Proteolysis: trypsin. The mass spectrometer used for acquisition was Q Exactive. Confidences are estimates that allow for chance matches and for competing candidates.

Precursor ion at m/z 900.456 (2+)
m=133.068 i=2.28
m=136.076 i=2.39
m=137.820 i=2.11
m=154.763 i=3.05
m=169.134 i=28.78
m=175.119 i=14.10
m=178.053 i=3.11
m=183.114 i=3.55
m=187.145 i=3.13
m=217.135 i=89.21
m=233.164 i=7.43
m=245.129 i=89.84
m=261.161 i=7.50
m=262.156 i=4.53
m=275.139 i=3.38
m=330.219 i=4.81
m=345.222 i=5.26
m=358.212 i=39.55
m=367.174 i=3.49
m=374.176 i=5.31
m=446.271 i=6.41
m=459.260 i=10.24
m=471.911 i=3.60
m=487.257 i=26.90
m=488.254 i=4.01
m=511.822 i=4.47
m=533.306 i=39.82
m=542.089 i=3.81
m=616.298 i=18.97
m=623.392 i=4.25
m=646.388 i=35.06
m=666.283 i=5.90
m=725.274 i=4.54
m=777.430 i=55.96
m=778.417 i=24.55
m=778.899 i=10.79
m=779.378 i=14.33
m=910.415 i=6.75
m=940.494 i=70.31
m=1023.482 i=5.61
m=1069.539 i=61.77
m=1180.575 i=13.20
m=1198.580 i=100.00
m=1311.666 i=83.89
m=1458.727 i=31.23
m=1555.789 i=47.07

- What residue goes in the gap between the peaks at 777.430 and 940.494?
  Delta = 163.064; match: tyrosine (Y) (residue mass 163.063).

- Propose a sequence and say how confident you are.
  LMPFLEEYMISTAVR
Confidence: 99%

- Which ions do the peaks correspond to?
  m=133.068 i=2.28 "unassigned"
m=136.076 i=2.39 "Imm-Y"
m=137.820 i=2.11 "unassigned"
m=154.763 i=3.05 "unassigned"
m=169.134 i=28.78 "unassigned"
m=175.119 i=14.10 "y1"
m=178.053 i=3.11 "unassigned"
m=183.114 i=3.55 "unassigned"
m=187.145 i=3.13 "unassigned"
m=217.135 i=89.21 "a2"
m=233.164 i=7.43 "int(FL-CO)"
m=245.129 i=89.84 "b2"
m=261.161 i=7.50 "int(FL)"
m=262.156 i=4.53 "unassigned"
m=275.139 i=3.38 "unassigned"
m=330.219 i=4.81 "unassigned"
m=345.222 i=5.26 "y3"
m=358.212 i=39.55 "int(PFL)"
m=367.174 i=3.49 "unassigned"
m=374.176 i=5.31 "unassigned"
m=446.271 i=6.41 "y4"
m=459.260 i=10.24 "unassigned"
m=471.911 i=3.60 "unassigned"
m=487.257 i=26.90 "int(PFLE)"
m=488.254 i=4.01 "unassigned"
m=511.822 i=4.47 "unassigned"
m=533.306 i=39.82 "y5"
m=542.089 i=3.81 "unassigned"
m=616.298 i=18.97 "int(PFLEE)"
m=623.392 i=4.25 "unassigned"
m=646.388 i=35.06 "y6"
m=666.283 i=5.90 "unassigned"
m=725.274 i=4.54 "unassigned"
m=777.430 i=55.96 "y7"
m=778.417 i=24.55 "unassigned"
m=778.899 i=10.79 "unassigned"
m=779.378 i=14.33 "unassigned"
m=910.415 i=6.75 "unassigned"
m=940.494 i=70.31 "y8"
m=1023.482 i=5.61 "b8"
m=1069.539 i=61.77 "y9"
m=1180.575 i=13.20 "y10-H2O"
m=1198.580 i=100.00 "y10"
m=1311.666 i=83.89 "y11"
m=1458.727 i=31.23 "y12"
m=1555.789 i=47.07 "y13"

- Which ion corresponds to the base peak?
  The peak at m/z 1198.580 comes from y10, that is, the last 10 residues (EEYMISTAVR), charge 1+.